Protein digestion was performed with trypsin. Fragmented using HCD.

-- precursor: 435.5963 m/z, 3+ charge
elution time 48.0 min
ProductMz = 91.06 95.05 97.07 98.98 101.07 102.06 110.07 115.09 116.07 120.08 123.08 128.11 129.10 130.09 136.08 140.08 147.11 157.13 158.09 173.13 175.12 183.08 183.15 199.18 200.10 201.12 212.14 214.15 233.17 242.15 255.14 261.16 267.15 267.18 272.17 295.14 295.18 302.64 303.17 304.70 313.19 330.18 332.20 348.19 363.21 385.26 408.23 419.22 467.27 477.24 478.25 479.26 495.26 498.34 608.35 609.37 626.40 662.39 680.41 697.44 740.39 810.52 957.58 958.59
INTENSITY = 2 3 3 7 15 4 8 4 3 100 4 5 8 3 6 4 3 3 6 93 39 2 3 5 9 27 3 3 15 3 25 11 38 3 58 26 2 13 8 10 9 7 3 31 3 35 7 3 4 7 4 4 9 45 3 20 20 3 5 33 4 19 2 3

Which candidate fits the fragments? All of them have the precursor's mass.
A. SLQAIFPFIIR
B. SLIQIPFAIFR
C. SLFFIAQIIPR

Answer: C
b and y ions matched in the spectrum: 3 for A, 3 for B and 13 for C.

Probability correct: 0.99
Annotated peaks: 120.08 imm(F) | 173.13 a2 | 272.17 y2 | 498.34 y4 | 175.12 y1 | 267.15 int FF-28 | 385.26 y3 | 697.44 y6 | 348.19 b3 | 201.12 b2 | 295.14 int FF | 255.14 y2-17 | 626.40 y5 | 609.37 y10^2+ | 810.52 y7 | 101.07 imm(Q) | 233.17 int LF-28 | 261.16 int LF | 313.19 int IAQ | 200.10 int AQ | 495.26 b4 | 408.23 int LFF | 330.18 b3-18 | 158.09 y1-17 | 680.41 y6-17 | 467.27 a4 | 242.15 int QI | 332.20 int FIA | 608.35 b5 | 958.59 y8 13C | 214.15 int QI-28 | 957.58 y8